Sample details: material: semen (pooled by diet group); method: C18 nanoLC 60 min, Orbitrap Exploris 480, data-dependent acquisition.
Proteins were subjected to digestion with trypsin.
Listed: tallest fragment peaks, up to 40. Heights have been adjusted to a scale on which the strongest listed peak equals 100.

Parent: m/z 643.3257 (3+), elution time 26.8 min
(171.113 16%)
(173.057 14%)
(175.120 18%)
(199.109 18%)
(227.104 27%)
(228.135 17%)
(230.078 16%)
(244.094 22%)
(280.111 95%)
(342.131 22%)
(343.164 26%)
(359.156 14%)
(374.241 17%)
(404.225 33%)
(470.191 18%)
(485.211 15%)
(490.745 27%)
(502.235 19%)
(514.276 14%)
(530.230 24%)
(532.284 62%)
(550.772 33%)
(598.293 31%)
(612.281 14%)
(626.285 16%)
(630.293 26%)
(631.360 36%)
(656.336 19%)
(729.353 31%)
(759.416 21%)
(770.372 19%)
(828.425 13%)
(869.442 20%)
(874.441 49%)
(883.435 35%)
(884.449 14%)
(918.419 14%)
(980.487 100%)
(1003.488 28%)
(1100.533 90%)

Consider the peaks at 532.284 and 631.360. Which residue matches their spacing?
The two peaks differ by 99.076; this matches valine (V), residue mass 99.068.

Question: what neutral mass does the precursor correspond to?
The m/z less the proton mass (1.00728), all multiplied by 3, is 1926.955 Da.

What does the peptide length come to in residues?
The peptide has 18 residues.

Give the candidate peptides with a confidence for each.
VGMVDQVVPEDQVQSAAR
Match confidence: 0.99

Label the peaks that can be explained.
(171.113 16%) ?
(173.057 14%) ?
(175.120 18%) y1
(199.109 18%) internal-PE-28
(227.104 27%) internal-PE
(228.135 17%) internal-QV
(230.078 16%) ?
(244.094 22%) internal-DQ
(280.111 95%) ?
(342.131 22%) internal-PED
(343.164 26%) internal-VDQ
(359.156 14%) ?
(374.241 17%) ?
(404.225 33%) y4
(470.191 18%) internal-PEDQ
(485.211 15%) ?
(490.745 27%) ?
(502.235 19%) b5
(514.276 14%) y5-18
(530.230 24%) ?
(532.284 62%) y5
(550.772 33%) y10(2+)
(598.293 31%) ?
(612.281 14%) b6-18
(626.285 16%) ?
(630.293 26%) b6
(631.360 36%) y6
(656.336 19%) ?
(729.353 31%) b7
(759.416 21%) y7
(770.372 19%) ?
(828.425 13%) b8
(869.442 20%) ?
(874.441 49%) y8
(883.435 35%) ?
(884.449 14%) ?
(918.419 14%) ?
(980.487 100%) ?
(1003.488 28%) y9
(1100.533 90%) y10

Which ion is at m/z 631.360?
That's y6 at m/z 631.360, in other words the last 6 residues (VQSAAR), charge 1+.

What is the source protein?
Enoyl-CoA delta isomerase 1, mitochondrial (ECI1, A0A8U0MQ41, Mustela putorius), residues 220 to 237 (not unique: other genes encoding it, 1).